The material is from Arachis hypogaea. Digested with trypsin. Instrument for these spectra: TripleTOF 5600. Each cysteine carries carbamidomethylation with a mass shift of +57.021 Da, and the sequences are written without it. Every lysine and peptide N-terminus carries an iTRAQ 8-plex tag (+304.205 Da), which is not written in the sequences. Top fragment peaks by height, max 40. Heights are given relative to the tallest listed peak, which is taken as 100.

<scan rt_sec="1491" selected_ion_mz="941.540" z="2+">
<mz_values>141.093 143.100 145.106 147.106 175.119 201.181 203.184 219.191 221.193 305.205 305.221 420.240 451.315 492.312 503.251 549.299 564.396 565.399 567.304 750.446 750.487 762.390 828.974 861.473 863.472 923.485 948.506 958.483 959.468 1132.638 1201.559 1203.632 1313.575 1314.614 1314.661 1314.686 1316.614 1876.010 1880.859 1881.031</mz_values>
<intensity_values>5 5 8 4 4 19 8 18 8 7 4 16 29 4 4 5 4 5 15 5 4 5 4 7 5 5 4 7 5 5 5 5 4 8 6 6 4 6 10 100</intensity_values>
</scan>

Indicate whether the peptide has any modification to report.
None to report.

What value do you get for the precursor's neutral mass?
1881.065 Da [(m/z − 1.00728) × 2].

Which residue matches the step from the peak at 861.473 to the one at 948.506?
Observed difference: 87.033. Matching residue: serine (S). Residue mass: 87.032.

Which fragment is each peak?
420.240 (b1); 451.315 (y1); 762.390 (b5); 861.473 (b6); 948.506 (b7); 1203.632 (b10)

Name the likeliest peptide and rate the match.
DEGGVVSLAALDK, probability 99%

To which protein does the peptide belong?
Allene oxide synthase (Ahy_A03g016596, A0A445E3T0), residues 323 to 335 (shared; other genes: 1).

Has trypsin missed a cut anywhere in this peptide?
None were missed.